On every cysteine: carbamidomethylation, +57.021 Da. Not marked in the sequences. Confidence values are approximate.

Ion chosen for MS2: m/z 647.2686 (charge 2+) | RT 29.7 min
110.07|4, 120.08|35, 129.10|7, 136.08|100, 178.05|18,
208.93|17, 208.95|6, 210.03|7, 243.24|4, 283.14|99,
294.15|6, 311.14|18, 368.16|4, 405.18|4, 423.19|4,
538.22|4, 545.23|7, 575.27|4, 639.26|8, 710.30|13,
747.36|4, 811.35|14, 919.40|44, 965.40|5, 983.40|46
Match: YFGDTATDEM[Oxidation]K
Probability: 0.99
Modifications: oxidation on M10
Mass error: -0.3 ppm
Explained intensity: 87%
Bonds covered: 8 of 10
Protein's organism: Amycolatopsis mediterranei
Observed mass: 1292.523 Da
Order not shown by the fragments: Y1-F2, M10-K11
Explained peaks:
m/z 136.08: imm Y
m/z 283.14: a2
m/z 983.40: y9
m/z 919.40: y9-CH4SO
m/z 120.08: imm F
m/z 311.14: b2
m/z 811.35: y7
m/z 710.30: y6
m/z 639.26: y5
m/z 129.10: y1-H2O
m/z 294.15: y2
m/z 965.40: y9-H2O
m/z 575.27: y5-CH4SO
m/z 538.22: y4
m/z 368.16: b3
m/z 747.36: y7-CH4SO
m/z 423.19: y3
m/z 405.18: y3-H2O

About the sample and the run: The sample was obtained from Amycolatopsis mediterranei S699. The proteins underwent trypsin digestion. Acquisition was done on Q Exactive.